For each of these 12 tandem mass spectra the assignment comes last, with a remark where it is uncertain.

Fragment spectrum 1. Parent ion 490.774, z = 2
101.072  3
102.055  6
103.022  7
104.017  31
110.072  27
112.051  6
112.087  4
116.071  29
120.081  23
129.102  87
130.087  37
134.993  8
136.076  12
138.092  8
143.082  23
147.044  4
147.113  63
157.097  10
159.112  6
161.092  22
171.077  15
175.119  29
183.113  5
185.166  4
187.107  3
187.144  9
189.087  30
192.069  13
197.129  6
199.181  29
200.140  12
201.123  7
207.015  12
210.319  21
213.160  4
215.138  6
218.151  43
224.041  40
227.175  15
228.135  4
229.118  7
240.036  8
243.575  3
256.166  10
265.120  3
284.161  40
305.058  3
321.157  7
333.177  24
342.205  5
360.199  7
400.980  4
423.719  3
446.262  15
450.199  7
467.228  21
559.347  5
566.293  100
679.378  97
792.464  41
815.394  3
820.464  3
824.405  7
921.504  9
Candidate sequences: unknown
Observed mass: 979.533 Da

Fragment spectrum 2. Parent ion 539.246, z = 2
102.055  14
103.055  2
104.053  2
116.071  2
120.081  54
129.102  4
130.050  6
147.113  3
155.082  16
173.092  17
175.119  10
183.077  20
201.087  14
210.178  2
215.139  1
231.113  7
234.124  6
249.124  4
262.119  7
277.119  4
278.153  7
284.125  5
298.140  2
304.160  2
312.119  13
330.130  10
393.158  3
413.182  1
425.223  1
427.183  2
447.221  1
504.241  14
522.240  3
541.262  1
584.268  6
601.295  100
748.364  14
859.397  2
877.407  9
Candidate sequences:
1. EAEFPGE[+14.0157]ER: medium
2. EAEFPGEE[+14.0157]R: very low
The site of the modification is ambiguous.
Observed mass: 1076.477 Da
Fragment annotation (first sequence):
* 102.055 = a1
* 120.081 = imm F
* 155.082 = internal PG
* 173.092 = a2
* 175.119 = y1
* 183.077 = b2-H2O
* 201.087 = b2
* 249.124 = internal EF-CO
* 277.119 = internal EF
* 298.140 = internal PGE[+14.0157]
* 304.160 = y2
* 312.119 = b3-H2O
* 330.130 = b3
* 427.183 = internal PGE[+14.0157]E
* 447.221 = y3
* 504.241 = y4
* 584.268 = y5-NH3
* 601.295 = y5
* 748.364 = y6
* 859.397 = y7-H2O
* 877.407 = y7

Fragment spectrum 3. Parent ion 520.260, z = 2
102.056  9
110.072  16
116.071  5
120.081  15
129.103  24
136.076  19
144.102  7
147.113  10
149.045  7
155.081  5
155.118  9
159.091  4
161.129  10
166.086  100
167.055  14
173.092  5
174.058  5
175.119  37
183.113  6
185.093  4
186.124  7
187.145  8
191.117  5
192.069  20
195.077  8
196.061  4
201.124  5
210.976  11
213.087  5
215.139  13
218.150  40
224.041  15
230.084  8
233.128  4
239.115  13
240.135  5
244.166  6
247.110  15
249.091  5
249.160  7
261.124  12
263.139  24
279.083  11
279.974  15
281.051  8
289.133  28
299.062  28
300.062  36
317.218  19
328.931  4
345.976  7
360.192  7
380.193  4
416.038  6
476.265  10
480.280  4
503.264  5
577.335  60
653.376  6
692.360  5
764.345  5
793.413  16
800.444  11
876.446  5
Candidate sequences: unidentified
Observed mass: 1038.505 Da

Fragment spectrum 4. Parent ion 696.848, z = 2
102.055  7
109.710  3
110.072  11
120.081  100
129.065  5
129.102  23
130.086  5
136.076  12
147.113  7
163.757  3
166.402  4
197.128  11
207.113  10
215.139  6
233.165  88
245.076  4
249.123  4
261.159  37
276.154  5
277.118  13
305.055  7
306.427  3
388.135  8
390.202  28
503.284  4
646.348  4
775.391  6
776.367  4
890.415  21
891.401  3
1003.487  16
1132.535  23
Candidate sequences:
1. LFEIDEE[+14.0157]LNEK: medium
2. LFEIDE[+14.0157]ELNEK: very low
3. LFEIDEELNE[+14.0157]K: very low
The site of the modification is ambiguous.
Observed mass: 1391.681 Da
Fragment annotation (first sequence):
* 102.055 = imm E
* 120.081 = imm F
* 129.102 = y1-H2O
* 130.086 = y1-NH3
* 147.113 = y1
* 233.165 = a2
* 245.076 = internal DE
* 249.123 = internal FE-CO
* 261.159 = b2
* 276.154 = y2
* 277.118 = internal FE
* 388.135 = internal DEE[+14.0157]
* 390.202 = b3
* 503.284 = b4
* 646.348 = y5
* 775.391 = y6
* 890.415 = b7
* 1003.487 = b8
* 1132.535 = y9

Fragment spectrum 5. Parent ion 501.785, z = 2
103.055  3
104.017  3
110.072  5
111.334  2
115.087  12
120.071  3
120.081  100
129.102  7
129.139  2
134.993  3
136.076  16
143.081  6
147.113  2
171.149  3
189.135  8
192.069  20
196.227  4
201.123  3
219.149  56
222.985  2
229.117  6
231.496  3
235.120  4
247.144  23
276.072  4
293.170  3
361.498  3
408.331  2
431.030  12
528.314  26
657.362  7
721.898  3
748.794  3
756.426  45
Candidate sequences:
1. FVVEPLER[+14.0157]: medium
2. FVVEPLE[+14.0157]R: very low
The site of the modification is ambiguous.
Observed mass: 1001.555 Da
Fragment annotation (first sequence):
* 120.081 = imm F
* 189.135 = y1
* 201.123 = internal VE-CO
* 219.149 = a2
* 229.117 = internal VE
* 247.144 = b2
* 528.314 = y4
* 657.362 = y5
* 756.426 = y6

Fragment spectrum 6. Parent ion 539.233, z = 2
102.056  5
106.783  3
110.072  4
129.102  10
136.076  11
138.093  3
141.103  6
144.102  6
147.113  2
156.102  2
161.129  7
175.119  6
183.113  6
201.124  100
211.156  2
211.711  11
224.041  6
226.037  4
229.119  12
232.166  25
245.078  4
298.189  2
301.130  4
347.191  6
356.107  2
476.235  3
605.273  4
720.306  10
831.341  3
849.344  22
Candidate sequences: none found
Observed mass: 1076.451 Da

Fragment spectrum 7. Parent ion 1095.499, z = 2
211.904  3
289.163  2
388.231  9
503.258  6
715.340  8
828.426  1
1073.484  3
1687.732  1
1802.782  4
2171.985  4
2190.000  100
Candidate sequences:
1. TLSNEEGFESFVIPDDVGGR and a sodium ion in place of a proton (+21.982 Da), position not fixed by the fragments: low
Observed mass: 2188.983 Da
Fragment annotation:
* 289.163 = y3
* 388.231 = y4
* 503.258 = y5
* 715.340 = y7
* 828.426 = y8
* 1802.782 = b16
* 2190.000 = precursor

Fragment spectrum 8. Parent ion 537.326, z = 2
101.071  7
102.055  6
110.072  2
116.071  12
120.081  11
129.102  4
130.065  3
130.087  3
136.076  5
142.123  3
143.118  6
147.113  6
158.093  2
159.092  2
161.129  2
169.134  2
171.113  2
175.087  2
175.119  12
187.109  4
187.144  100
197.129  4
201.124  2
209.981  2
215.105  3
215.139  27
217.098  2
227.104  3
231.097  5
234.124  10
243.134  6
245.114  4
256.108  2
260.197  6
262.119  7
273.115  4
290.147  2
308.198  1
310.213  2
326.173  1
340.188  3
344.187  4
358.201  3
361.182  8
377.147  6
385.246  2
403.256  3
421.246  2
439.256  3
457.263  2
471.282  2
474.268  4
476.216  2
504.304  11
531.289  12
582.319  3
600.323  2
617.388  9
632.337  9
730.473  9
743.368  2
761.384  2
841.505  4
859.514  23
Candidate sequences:
1. TLELLTE[+14.0157]LK: fairly high
Bond coverage: 7 of 8
Observed mass: 1072.637 Da
Fragment annotation:
* 102.055 = imm E
* 129.102 = y1-H2O
* 130.087 = y1-NH3
* 147.113 = y1
* 187.144 = a2
* 197.129 = b2-H2O
* 215.139 = b2
* 227.104 = internal TE[+14.0157]-H2O
* 243.134 = internal LE
* 245.114 = internal TE[+14.0157]
* 260.197 = y2
* 326.173 = b3-H2O
* 385.246 = y3-H2O
* 403.256 = y3
* 439.256 = b4-H2O
* 457.263 = b4
* 471.282 = internal LLTE[+14.0157]
* 504.304 = y4
* 617.388 = y5
* 730.473 = y6
* 841.505 = y7-H2O
* 859.514 = y7

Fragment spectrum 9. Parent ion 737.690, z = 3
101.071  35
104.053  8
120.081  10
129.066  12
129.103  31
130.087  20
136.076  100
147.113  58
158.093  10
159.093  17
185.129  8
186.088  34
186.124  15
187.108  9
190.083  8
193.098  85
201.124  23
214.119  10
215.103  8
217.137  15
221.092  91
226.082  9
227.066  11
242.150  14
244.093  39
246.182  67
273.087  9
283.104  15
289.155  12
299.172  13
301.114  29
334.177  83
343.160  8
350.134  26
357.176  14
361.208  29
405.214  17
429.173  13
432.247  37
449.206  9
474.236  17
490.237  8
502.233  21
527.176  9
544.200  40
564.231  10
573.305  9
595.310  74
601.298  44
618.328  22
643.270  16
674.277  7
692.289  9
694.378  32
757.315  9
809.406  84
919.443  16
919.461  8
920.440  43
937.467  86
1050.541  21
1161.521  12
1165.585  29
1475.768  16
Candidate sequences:
1. GYLANVN[+0.9840]GQQDIQDVYADVK: medium
2. GYLANVNGQ[+0.9840]QDIQDVYADVK: very low
3. GYLANVNGQQ[+0.9840]DIQDVYADVK: very low
The site of the modification is ambiguous.
Observed mass: 2210.048 Da
Fragment annotation (first sequence):
* 101.071 = imm Q
* 129.103 = y1-H2O
* 130.087 = y1-NH3
* 136.076 = imm Y
* 147.113 = y1
* 158.093 = internal AN-CO
* 185.129 = internal LA
* 186.088 = internal AN
* 186.124 = internal NV-CO
* 187.108 = internal VN[+0.9840]-CO
* 193.098 = a2
* 214.119 = internal NV
* 215.103 = internal VN[+0.9840]
* 221.092 = b2
* 242.150 = internal IQ
* 244.093 = internal QD
* 246.182 = y2
* 289.155 = y5-H2O 2+
* 299.172 = internal LAN
* 301.114 = internal N[+0.9840]GQ
* 334.177 = b3
* 343.160 = internal QDV
* 350.134 = internal YAD
* 357.176 = internal QDI
* 361.208 = y3
* 405.214 = b4
* 429.173 = internal N[+0.9840]GQQ
* 432.247 = y4
* 449.206 = internal DVYA
* 502.233 = b5-NH3
* 595.310 = y5
* 601.298 = b6-NH3
* 618.328 = b6
* 694.378 = y6
* 809.406 = y7
* 919.461 = y8-H2O
* 920.440 = y8-NH3
* 937.467 = y8
* 1050.541 = y9
* 1161.521 = b11
* 1165.585 = y10

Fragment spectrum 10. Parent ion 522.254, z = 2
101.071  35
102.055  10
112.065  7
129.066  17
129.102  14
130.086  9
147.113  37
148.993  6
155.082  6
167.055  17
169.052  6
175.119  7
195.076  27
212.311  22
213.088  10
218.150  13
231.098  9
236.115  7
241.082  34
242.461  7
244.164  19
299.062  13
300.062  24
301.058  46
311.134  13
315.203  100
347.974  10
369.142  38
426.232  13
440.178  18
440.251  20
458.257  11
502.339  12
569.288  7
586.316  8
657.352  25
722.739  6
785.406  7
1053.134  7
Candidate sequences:
1. EEQAQE[+14.0157]PAK: fairly high
Bond coverage: 7 of 8
Observed mass: 1042.493 Da
Fragment annotation:
* 101.071 = imm Q
* 102.055 = a1
* 129.102 = y1-H2O
* 130.086 = y1-NH3
* 147.113 = y1
* 218.150 = y2
* 231.098 = a2
* 241.082 = b2-H2O
* 315.203 = y3
* 369.142 = b3-H2O
* 440.178 = b4-H2O
* 440.251 = y4-H2O
* 458.257 = y4
* 569.288 = y5-NH3
* 586.316 = y5
* 657.352 = y6
* 785.406 = y7

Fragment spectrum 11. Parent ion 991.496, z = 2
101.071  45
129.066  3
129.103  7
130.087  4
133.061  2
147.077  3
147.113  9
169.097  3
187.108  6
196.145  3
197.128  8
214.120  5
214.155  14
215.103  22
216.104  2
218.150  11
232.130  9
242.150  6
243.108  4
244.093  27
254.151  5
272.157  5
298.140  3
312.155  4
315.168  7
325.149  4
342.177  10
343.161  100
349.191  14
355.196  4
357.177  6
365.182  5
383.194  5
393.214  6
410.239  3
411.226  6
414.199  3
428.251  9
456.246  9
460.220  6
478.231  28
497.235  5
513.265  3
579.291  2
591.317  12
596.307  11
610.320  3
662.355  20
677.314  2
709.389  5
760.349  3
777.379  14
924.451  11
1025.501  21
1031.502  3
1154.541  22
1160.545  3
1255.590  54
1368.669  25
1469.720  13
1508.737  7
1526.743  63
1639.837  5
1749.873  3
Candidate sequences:
1. VN[+0.9840]QIGTLTETFDAIEMAK: fairly high
Bond coverage: 16 of 17
Observed mass: 1980.977 Da
Fragment annotation:
* 101.071 = imm Q
* 129.103 = y1-H2O
* 130.087 = y1-NH3
* 147.113 = y1
* 187.108 = a2
* 214.155 = internal QI-CO
* 215.103 = b2
* 216.104 = b2 13C
* 218.150 = y2
* 242.150 = internal QI
* 244.093 = internal N[+0.9840]Q
* 315.168 = a3
* 325.149 = b3-H2O
* 343.161 = b3
* 349.191 = y3
* 357.177 = internal N[+0.9840]QI
* 414.199 = internal N[+0.9840]QIG
* 428.251 = a4
* 456.246 = b4
* 460.220 = y4-H2O
* 478.231 = y4
* 513.265 = b5
* 591.317 = y5
* 596.307 = b6-H2O
* 662.355 = y6
* 709.389 = b7-H2O
* 760.349 = y7-NH3
* 777.379 = y7
* 924.451 = y8
* 1025.501 = y9
* 1154.541 = y10
* 1255.590 = y11
* 1368.669 = y12
* 1469.720 = y13
* 1508.737 = y14-H2O
* 1526.743 = y14
* 1639.837 = y15
* 1749.873 = y16-H2O

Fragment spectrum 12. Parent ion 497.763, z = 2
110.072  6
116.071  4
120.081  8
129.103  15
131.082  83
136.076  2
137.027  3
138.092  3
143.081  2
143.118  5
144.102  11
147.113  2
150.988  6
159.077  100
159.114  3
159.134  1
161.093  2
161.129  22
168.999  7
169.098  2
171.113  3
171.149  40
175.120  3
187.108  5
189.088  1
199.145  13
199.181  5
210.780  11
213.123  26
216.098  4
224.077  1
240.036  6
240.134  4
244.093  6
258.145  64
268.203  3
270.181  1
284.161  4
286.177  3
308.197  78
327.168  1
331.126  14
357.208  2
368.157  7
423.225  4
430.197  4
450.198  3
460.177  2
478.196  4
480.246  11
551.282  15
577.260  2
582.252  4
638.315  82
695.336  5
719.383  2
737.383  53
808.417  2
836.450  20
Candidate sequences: no reliable match
Observed mass: 993.511 Da

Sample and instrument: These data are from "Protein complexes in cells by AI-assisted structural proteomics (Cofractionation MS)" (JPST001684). The sample was obtained from Bacillus subtilis subsp. subtilis str. 168. Cleaved with trypsin. Acquisition was done on Q Exactive.